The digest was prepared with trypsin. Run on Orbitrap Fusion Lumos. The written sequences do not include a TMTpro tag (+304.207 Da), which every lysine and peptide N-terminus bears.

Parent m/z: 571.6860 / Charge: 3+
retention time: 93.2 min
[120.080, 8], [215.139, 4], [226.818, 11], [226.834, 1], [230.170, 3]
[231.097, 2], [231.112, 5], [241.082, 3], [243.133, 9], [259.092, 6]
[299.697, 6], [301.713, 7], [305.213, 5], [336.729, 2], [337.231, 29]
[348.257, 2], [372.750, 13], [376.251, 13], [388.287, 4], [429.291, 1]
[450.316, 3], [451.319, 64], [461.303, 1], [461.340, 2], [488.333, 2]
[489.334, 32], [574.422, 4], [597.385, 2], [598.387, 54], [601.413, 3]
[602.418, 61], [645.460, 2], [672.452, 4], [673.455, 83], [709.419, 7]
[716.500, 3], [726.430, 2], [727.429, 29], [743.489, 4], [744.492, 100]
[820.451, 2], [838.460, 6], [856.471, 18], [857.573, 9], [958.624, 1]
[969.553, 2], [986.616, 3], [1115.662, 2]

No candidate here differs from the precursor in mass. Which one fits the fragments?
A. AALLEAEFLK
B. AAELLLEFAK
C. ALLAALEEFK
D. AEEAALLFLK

C, which is ALLAALEEFK. Totals of matched b and y ions: 3 for A, 2 for B, 14 for C and 2 for D.

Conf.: very high, 99%
Ions assigned:
F immonium: 120.080
internal-LE-28: 215.139
internal-EE-28: 231.097
internal-EE-18: 241.082
internal-LE: 243.133
internal-EE: 259.092
y2^2: 299.697
tag ion: 305.213
a1: 348.257
b1: 376.251
y1: 451.319
a2: 461.340
b2: 489.334
a3: 574.422
y2: 598.387
b3: 602.418
a4: 645.460
b4: 673.455
y3-18: 709.419
a5: 716.500
y3: 727.429
b5: 744.492
y4-18: 838.460
y4: 856.471
b6: 857.573
a7: 958.624
y5: 969.553
b7: 986.616
b8: 1115.662